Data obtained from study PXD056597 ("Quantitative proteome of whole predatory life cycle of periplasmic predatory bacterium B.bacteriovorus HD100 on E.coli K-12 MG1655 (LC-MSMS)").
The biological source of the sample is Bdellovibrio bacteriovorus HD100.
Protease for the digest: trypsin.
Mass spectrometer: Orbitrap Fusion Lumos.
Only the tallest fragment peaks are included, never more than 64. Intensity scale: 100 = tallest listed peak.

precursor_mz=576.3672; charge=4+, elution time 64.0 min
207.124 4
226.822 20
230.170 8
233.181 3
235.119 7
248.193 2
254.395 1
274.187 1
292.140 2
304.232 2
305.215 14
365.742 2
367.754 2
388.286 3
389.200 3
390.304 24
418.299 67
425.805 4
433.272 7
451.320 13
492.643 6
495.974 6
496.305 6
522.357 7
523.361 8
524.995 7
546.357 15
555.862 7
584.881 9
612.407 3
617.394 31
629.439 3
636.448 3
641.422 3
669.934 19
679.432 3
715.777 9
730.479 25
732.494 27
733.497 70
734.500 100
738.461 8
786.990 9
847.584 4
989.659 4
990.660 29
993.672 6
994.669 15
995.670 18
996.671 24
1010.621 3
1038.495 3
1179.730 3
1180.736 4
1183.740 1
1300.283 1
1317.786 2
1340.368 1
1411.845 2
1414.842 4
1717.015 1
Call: [TMTpro]-GAIALPHGLGK[TMTpro]EVK[TMTpro]
ID confidence: confident, 99%
Modified residues: a TMTpro tag on the N-terminus, a TMTpro tag on K11 and a TMTpro tag on K14 | Chemical formula: C87[13C]21H183N21[15N]6O26 | Monoisotopic mass: 2301.4354 Da | Mass error: +1.9 ppm | Cleavages seen: 10 of 13 | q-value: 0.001 | From protein: Large ribosomal subunit protein uL1 (rplA, Q6MJ04)
Ions assigned: internal-PHG = 292.14, cleaved tag = 305.22, b2 = 433.27, y1 = 451.32, y8+++ = 492.64, y9+++ = 525.00, b3 = 546.36, y5++ = 584.88, b4 = 617.39, y6++ = 641.42, y7++ = 669.93, y3 = 679.43, b5 = 730.48, y8++ = 738.46, y9++ = 786.99